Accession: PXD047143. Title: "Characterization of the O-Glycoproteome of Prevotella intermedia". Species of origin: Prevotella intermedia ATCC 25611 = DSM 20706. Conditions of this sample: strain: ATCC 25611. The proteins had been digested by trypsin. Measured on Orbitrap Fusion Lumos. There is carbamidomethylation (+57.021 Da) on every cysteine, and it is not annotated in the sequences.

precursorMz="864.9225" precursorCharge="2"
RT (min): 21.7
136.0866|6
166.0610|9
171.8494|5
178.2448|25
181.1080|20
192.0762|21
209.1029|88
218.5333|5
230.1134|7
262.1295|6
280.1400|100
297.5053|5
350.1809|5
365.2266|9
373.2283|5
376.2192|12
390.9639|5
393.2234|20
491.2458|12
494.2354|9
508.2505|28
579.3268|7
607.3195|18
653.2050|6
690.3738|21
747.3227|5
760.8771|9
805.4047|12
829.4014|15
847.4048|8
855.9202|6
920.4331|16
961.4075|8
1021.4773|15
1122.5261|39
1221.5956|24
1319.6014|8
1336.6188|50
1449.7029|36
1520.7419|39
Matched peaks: 376.2192 y3; 491.2458 y4; 690.3738 y6; 805.4047 y7; 920.4331 y8; 1021.4773 y9; 1122.5261 y10; 1221.5956 y11; 1336.6188 y12; 1449.7029 y13; 1520.7419 y14; 760.8771 y14++; 829.4014 y15++; 209.1029 b2; 280.1400 b3; 393.2234 b4; 508.2505 b5; 607.3195 b6; 1319.6014 y12-NH3; 262.1295 b3-H2O; 181.1080 a2; 365.2266 a4; 579.3268 a6; 855.9202 precursor-H2O++; 230.1134 int(TQ)
Best match: AHAIDVTTDDAKDTQK
Probability correct: 99%
Modifications: none; Elemental formula: C71H117N21O29; Theoretical neutral mass: 1727.8326 Da; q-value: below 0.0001; Precursor neutral mass: 1727.830 Da; Residues the ladder does not order: A11-K12, T14-K16